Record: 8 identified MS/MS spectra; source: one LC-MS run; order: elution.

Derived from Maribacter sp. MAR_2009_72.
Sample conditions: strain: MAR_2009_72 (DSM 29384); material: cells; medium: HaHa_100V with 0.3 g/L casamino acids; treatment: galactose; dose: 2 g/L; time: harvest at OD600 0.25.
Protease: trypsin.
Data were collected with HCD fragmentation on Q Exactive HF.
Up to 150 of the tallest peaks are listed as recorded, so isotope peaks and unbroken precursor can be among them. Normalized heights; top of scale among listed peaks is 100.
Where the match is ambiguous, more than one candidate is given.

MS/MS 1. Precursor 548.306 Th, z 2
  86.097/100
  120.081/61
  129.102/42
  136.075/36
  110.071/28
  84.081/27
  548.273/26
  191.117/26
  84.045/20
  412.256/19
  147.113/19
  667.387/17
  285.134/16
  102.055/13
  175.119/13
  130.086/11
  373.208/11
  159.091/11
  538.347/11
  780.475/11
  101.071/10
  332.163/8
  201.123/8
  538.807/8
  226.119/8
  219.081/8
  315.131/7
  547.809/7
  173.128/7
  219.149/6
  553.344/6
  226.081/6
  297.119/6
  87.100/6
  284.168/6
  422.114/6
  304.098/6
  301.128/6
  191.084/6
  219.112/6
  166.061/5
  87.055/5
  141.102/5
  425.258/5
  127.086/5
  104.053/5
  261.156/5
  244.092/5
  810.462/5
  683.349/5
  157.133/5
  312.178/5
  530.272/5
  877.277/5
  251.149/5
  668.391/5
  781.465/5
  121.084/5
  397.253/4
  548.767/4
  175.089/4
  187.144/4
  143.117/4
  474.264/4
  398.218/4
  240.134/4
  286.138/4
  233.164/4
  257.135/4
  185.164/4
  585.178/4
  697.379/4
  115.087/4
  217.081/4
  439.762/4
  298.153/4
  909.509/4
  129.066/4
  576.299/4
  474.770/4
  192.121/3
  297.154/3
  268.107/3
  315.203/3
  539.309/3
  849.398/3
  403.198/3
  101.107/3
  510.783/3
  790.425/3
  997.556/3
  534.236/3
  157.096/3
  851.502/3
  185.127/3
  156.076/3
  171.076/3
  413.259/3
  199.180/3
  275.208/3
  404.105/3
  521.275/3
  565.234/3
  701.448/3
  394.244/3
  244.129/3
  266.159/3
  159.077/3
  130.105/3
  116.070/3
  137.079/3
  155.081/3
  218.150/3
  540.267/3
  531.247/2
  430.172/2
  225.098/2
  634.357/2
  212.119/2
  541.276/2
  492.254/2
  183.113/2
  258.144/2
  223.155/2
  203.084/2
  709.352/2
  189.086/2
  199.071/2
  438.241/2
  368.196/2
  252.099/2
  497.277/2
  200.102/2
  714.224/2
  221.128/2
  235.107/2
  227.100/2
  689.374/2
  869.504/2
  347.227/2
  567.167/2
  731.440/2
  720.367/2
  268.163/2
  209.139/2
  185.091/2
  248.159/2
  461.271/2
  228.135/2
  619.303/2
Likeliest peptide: FHLDGIPPAK with an M+1 precursor
Confidence: high, 90%
Assignments:
86.097  imm L/I
120.081  imm F
129.102  y1-H2O
110.071  imm H
84.081  imm K-NH3
412.256  y4
147.113  y1
285.134  b2
130.086  y1-NH3
201.123  y2-NH3
87.100  imm L/I isotope
810.462  y8
683.349  b6
121.084  imm F isotope
474.264  y9 2+
398.218  b3
286.138  internal LDG
257.135  a2
697.379  y7
474.770  y9 2+ isotope
315.203  y3
101.107  imm K
413.259  y4 isotope
394.244  y4-H2O
130.105  y1-H2O isotope
218.150  y2
268.163  internal GIP

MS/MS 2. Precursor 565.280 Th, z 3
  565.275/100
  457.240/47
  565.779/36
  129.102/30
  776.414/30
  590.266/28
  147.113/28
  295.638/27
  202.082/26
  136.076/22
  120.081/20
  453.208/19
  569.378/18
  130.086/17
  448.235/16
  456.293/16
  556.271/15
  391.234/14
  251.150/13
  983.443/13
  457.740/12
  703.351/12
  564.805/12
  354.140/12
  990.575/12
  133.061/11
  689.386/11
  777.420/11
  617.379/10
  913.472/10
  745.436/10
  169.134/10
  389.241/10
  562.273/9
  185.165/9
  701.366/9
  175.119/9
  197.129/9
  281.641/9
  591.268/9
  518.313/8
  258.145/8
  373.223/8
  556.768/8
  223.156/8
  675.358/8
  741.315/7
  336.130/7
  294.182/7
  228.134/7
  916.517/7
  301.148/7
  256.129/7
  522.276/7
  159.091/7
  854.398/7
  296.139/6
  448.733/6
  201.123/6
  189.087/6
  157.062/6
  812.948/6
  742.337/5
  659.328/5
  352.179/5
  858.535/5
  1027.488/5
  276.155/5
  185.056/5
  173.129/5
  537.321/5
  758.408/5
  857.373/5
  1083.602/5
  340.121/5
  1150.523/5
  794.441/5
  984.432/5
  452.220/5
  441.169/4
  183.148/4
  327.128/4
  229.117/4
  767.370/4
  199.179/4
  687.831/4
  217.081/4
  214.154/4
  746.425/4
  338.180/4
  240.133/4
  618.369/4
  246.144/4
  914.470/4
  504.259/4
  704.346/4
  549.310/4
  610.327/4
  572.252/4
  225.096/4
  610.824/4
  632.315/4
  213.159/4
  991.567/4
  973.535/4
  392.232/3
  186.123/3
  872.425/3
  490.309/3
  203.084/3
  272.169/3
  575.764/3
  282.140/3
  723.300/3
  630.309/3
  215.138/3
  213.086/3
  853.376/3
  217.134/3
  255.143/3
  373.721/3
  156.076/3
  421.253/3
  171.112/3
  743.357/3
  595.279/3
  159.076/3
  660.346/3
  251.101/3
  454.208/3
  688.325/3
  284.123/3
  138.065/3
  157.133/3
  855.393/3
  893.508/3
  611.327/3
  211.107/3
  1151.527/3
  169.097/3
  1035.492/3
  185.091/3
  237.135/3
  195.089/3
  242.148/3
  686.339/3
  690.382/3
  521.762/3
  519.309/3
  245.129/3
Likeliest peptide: SNVQIDYNVHMPFK with an M+2 precursor
Confidence: very high, 99%
Assignments:
129.102  y1-H2O
147.113  y1
202.082  b2
136.076  imm Y
120.081  imm F
130.086  y1-NH3
391.234  y3
373.223  y3-H2O
294.182  y2
301.148  b3
522.276  y4
659.328  y5
185.056  b2-NH3
758.408  y6
1150.523  y9
687.831  y11-NH3 2+
632.315  y10 2+
203.084  b2 isotope
575.764  y9 2+
284.123  b3-NH3
1151.527  y9 isotope
1035.492  y8

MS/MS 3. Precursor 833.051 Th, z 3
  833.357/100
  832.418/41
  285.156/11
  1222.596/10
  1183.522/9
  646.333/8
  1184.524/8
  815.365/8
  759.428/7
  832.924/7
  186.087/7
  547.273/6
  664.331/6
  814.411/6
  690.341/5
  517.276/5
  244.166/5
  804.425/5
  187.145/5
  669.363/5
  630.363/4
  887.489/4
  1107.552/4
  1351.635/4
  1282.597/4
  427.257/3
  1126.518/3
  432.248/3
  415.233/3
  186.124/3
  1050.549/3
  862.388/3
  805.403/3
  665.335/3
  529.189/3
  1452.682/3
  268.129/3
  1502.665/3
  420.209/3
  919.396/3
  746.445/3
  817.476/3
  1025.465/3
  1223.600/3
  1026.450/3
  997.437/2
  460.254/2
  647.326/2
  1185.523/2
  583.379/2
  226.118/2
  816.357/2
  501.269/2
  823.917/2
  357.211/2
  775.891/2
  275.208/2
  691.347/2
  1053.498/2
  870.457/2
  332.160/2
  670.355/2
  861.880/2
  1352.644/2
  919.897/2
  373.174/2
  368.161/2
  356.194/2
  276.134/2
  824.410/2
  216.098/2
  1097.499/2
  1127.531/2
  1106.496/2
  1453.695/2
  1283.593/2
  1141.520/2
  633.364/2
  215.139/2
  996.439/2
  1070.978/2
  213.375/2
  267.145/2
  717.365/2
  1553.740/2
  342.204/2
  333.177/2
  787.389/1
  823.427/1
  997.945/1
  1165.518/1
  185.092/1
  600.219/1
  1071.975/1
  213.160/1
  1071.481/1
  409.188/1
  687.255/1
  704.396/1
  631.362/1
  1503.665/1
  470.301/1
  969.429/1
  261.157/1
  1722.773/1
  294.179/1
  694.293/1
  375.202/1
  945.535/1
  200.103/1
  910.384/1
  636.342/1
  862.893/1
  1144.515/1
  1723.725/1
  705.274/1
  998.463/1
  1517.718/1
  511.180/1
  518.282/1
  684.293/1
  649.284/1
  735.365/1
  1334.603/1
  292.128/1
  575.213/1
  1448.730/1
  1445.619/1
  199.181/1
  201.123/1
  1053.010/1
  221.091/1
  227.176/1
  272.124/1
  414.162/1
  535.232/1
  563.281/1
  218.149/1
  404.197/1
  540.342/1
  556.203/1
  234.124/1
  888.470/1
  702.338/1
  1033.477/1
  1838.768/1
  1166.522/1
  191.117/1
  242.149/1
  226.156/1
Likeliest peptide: NAVAFGVN[Deamidated]GYGYVGTGYDGENDKK with an M+1 precursor
Confidence: high, 90%
Assignments:
285.156  b3
1183.522  y11
1184.524  y11 isotope
186.087  b2
690.341  y6
1282.597  y12
862.388  y16 2+ isotope
268.129  b3-NH3
1502.665  y14
919.396  y17 2+
1025.465  y9
997.437  y19 2+
1185.523  y11 2nd isotope
275.208  y2
691.347  y6 isotope
861.880  y16 2+
919.897  y17 2+ isotope
356.194  b4
276.134  internal AFG
216.098  internal GTG
1097.499  y21-H2O 2+
1106.496  y21 2+
1283.593  y12 isotope
1070.978  y20 2+
267.145  b3-H2O
997.945  y19 2+ isotope
1165.518  y11-H2O
1071.975  y20 2+ 2nd isotope
1071.481  y20 2+ isotope
1503.665  y14 isotope
1722.773  y16
375.202  internal VAFG
910.384  y17-H2O 2+
862.893  y16 2+ 2nd isotope
272.124  internal GVN[Deamidated]
1033.477  b11-H2O
1166.522  y11-H2O isotope
242.149  internal AVA

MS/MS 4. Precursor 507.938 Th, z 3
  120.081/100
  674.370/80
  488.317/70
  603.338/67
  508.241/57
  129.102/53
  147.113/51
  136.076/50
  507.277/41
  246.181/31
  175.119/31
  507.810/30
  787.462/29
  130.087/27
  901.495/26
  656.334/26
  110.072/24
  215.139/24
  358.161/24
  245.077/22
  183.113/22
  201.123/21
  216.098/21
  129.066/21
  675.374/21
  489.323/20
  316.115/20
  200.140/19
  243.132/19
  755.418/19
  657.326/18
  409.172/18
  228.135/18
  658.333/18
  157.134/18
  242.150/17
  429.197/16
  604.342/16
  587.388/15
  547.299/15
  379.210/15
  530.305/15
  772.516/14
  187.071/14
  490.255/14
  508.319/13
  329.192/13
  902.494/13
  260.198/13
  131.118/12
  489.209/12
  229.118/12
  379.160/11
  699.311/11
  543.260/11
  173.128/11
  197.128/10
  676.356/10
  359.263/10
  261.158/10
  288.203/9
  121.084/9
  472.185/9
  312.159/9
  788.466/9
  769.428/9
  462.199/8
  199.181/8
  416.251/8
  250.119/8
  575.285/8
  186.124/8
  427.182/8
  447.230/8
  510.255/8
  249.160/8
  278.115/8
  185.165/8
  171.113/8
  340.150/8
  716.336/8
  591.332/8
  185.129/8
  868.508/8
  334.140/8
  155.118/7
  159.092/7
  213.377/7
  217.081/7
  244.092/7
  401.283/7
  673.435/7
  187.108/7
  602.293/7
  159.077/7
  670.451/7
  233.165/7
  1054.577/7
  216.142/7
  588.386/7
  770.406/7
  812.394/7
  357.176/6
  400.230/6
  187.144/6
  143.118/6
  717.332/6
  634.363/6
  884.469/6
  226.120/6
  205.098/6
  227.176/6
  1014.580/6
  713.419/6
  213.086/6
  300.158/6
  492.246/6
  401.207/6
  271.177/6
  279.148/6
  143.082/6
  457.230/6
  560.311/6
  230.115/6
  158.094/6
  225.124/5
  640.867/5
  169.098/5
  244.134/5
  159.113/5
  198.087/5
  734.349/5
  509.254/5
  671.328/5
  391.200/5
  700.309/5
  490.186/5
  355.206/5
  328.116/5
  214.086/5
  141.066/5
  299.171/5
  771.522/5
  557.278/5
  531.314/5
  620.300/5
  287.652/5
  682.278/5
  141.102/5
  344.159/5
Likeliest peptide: GATNYLNLADEIVK with an M+1 precursor
Confidence: very high, 99%
Assignments:
674.370  y6
488.317  y4
603.338  y5
129.102  y1-H2O
147.113  y1
136.076  imm Y
246.181  y2
787.462  y7
130.087  y1-NH3
901.495  y8
358.161  internal DEI
129.066  b2
675.374  y6 isotope
489.323  y4 isotope
316.115  internal ADE
429.197  internal LADE
604.342  y5 isotope
902.494  y8 isotope
489.209  b5-H2O
379.160  internal TNY
359.263  y3
788.466  y7 isotope
340.150  internal DEI-H2O
716.336  b7-H2O
602.293  b6-H2O
884.469  y8-NH3
1014.580  y9
300.158  internal LAD
492.246  internal TNYL
457.230  internal DEIV
230.115  b3
734.349  b7
391.200  internal NYL
490.186  b5-NH3
299.171  internal NLA
620.300  b6
344.159  b4

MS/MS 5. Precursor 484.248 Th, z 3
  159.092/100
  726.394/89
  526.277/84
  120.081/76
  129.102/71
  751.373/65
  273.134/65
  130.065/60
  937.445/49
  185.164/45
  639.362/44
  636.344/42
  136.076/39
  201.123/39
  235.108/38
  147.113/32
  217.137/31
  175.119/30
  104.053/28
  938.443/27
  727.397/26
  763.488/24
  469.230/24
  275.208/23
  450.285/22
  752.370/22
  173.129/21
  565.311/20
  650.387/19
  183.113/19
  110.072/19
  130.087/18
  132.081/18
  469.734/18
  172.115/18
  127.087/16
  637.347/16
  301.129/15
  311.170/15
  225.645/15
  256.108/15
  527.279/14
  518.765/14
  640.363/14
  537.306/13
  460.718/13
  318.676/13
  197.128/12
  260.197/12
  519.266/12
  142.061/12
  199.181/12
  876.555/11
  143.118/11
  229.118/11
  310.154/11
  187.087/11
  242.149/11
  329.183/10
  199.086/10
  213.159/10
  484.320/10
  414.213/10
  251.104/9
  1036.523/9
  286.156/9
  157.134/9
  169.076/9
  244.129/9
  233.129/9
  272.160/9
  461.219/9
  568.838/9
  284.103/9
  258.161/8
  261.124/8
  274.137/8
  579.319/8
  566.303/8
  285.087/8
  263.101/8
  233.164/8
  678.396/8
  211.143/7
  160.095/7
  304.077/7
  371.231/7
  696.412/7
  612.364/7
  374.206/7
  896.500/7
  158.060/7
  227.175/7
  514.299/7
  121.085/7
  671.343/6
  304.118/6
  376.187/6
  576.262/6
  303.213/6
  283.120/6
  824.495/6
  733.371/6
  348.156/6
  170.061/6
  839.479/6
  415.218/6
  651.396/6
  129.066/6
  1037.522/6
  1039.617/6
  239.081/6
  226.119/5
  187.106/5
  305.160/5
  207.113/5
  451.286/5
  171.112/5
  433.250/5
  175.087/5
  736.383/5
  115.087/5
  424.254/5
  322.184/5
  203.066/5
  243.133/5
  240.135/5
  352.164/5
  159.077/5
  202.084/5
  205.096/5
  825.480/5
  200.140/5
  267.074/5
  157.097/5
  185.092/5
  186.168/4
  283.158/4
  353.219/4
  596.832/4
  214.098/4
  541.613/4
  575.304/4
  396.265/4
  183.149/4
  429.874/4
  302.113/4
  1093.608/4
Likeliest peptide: NWLVWDADFKR with an M+1 precursor
Confidence: very high, 99%
Assignments:
159.092  imm W
120.081  imm F
751.373  y6
273.134  a2
937.445  y7
636.344  y5
175.119  y1
938.443  y7 isotope
469.230  y7 2+
450.285  y3
752.370  y6 isotope
565.311  y4
469.734  y7 2+ isotope
637.347  y5 isotope
301.129  b2
225.645  y3 2+
518.765  y8 2+
460.718  y7-NH3 2+
318.676  y5 2+
519.266  y8 2+ isotope
414.213  b3
1036.523  y8
461.219  y7-NH3 2+ isotope
284.103  b2-NH3
274.137  a2 isotope
566.303  y9-H2O 2+
160.095  imm W isotope
121.085  imm F isotope
376.187  y6 2+
303.213  y2
283.120  b2-H2O
733.371  y6-H2O
415.218  b3 isotope
1037.522  y8 isotope
451.286  y3 isotope
433.250  y3-NH3
283.158  y4 2+
575.304  y9 2+

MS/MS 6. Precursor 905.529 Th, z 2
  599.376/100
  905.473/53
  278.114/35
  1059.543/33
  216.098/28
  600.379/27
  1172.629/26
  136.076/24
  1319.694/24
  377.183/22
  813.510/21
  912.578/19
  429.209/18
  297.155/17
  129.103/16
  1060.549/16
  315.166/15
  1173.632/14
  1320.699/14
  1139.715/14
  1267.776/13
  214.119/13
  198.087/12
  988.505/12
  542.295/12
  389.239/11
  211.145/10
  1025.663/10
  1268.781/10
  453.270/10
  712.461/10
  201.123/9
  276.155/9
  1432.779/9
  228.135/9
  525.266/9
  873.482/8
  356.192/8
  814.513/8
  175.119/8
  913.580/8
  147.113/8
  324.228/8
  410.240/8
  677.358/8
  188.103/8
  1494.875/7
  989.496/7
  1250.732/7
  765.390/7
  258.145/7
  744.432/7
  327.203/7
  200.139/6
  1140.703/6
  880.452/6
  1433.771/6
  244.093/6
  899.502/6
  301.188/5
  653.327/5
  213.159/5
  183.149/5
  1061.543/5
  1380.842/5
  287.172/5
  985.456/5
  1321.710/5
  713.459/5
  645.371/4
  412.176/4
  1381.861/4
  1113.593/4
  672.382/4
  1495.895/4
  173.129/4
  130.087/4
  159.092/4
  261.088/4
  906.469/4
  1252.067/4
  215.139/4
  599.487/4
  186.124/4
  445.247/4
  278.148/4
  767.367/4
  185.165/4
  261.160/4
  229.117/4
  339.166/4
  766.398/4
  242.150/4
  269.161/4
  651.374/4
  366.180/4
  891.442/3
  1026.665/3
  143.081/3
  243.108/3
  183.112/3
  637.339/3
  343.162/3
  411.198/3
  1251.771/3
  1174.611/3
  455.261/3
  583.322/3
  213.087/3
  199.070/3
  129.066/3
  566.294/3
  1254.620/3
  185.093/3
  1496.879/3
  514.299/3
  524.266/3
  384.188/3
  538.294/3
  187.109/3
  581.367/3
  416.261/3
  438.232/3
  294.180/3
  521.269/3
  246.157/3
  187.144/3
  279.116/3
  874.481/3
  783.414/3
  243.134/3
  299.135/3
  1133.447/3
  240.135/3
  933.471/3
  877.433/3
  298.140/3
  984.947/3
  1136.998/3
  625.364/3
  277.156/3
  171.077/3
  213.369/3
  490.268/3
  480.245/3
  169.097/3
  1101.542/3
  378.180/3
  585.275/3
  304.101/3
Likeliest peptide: NTVNIQNLVTIPLIEK with an M+1 precursor
Confidence: very high, 99%
Assignments:
599.376  y5
216.098  b2
600.379  y5 isotope
813.510  y7
912.578  y8
429.209  b4
297.155  b3-H2O
129.103  y1-H2O
315.166  b3
1139.715  y10
1267.776  y11
214.119  internal VN
198.087  b2-H2O
542.295  b5
389.239  y3
211.145  internal IP
1025.663  y9
1268.781  y11 isotope
453.270  internal PLIE
712.461  y6
201.123  internal TV
276.155  y2
228.135  internal NI
525.266  b5-NH3
356.192  internal NIQ
814.513  y7 isotope
913.580  y8 isotope
147.113  y1
324.228  internal IPL
188.103  a2
1494.875  y13
1250.732  y11-NH3
258.145  y2-H2O
327.203  internal VNI
200.139  internal NI-CO
880.452  b8-NH3
653.327  b6-NH3
213.159  internal LV
183.149  internal IP-CO
1380.842  y12
287.172  a3
713.459  y6 isotope
173.129  internal TV-CO
130.087  y1-NH3
215.139  internal TI
186.124  internal VN-CO
767.367  b7-NH3
185.165  internal LV-CO
242.150  internal IQ
1026.665  y9 isotope
243.108  internal QN
183.112  internal TV-H2O
411.198  b4-H2O
455.261  internal VNIQ
199.070  b2-NH3
514.299  a5
581.367  y5-H2O
187.144  internal TI-CO
243.134  internal IE
298.140  b3-NH3
277.156  y2 isotope

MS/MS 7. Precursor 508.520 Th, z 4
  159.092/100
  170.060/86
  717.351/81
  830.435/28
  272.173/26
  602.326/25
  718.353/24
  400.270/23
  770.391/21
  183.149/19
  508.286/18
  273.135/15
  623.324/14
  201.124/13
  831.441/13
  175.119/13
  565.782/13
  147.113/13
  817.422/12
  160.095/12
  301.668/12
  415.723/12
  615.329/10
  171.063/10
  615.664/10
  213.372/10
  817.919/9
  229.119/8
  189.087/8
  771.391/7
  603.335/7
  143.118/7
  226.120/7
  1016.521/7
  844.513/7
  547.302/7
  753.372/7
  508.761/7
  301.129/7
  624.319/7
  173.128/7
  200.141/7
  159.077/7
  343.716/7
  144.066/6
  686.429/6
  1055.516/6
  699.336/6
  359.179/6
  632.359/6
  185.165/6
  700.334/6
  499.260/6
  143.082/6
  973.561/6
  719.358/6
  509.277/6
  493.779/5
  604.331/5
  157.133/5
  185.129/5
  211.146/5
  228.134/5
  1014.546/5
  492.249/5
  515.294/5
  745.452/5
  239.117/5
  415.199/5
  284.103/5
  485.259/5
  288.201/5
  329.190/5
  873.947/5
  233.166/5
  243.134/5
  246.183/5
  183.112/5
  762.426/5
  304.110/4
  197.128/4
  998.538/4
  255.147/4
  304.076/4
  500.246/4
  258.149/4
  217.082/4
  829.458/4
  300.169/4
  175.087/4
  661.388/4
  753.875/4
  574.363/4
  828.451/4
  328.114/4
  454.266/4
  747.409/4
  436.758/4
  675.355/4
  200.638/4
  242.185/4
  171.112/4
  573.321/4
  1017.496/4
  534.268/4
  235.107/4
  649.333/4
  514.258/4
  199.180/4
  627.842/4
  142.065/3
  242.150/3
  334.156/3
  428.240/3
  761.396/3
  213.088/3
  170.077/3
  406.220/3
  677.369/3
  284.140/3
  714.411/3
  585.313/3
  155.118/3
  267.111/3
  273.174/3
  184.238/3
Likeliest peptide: WPIKDFINWIDSDKPR with an M+1 precursor
Confidence: very high, 99%
Assignments:
159.092  imm W
717.351  y6
830.435  y7
272.173  y2
602.326  y5
718.353  y6 isotope
400.270  y3
770.391  b6-NH3
183.149  internal PI-CO
273.135  internal NW-CO
623.324  b5-NH3
201.124  internal ID-CO
831.441  y7 isotope
175.119  y1
565.782  y9 2+
817.422  y13 2+
160.095  imm W isotope
301.668  y5 2+
415.723  y7 2+
615.329  y15 3+
615.664  y15 3+ isotope
817.919  y13 2+ isotope
229.119  internal ID
771.391  b6-NH3 isotope
1016.521  y8
753.372  y12 2+
301.129  internal NW
200.141  internal IN-CO
699.336  y6-H2O
359.179  y6 2+
700.334  y6-H2O isotope
499.260  b8-NH3 2+
719.358  y6 2nd isotope
211.146  internal PI
228.134  internal IN
1014.546  b8
515.294  y4
415.199  internal WID
873.947  y14 2+
255.147  y2-NH3
500.246  y8-NH3 2+
258.149  y4 2+
300.169  internal WI
753.875  y12 2+ isotope
454.266  internal PIKD
200.638  y3 2+
242.185  internal IK
284.140  b2

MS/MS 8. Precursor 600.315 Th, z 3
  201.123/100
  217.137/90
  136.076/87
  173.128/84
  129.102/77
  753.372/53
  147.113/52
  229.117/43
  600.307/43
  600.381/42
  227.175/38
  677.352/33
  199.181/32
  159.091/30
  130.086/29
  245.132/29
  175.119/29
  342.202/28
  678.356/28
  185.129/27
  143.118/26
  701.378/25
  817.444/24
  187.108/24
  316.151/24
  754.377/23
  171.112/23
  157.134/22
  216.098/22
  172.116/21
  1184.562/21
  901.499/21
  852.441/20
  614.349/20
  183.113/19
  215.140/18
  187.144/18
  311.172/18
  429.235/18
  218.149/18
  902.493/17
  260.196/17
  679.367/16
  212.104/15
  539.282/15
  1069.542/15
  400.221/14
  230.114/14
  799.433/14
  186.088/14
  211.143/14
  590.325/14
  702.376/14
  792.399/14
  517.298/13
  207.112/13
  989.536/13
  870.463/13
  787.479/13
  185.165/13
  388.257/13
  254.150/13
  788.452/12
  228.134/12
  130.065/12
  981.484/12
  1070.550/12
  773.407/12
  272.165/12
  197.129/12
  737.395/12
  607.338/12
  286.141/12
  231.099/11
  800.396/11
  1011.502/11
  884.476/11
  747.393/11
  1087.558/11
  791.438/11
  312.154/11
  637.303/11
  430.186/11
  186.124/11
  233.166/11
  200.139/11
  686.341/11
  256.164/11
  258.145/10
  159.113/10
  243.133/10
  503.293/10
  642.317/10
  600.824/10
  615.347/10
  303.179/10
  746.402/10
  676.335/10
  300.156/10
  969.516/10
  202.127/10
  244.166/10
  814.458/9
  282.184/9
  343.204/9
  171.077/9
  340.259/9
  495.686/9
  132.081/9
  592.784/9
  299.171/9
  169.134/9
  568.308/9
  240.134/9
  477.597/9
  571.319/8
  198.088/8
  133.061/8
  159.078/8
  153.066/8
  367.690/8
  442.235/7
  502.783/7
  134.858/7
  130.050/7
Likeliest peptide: VPNVEVDVEATQEAVAK with an M+1 precursor
Confidence: very high, 99%
Assignments:
201.123  y2-NH3
129.102  y1-H2O
753.372  b7
147.113  y1
130.086  y1-NH3
817.444  y8
754.377  b7 isotope
852.441  b8
311.172  b3
218.149  y2
539.282  b5
400.221  y8-H2O 2+
799.433  y8-H2O
792.399  y15-H2O 2+
517.298  y5
388.257  y4
981.484  b9
197.129  b2
200.139  y2-H2O
686.341  y13-NH3 2+
159.113  y3 2+
746.402  y7
300.156  internal VEA
202.127  y2-NH3 isotope
169.134  a2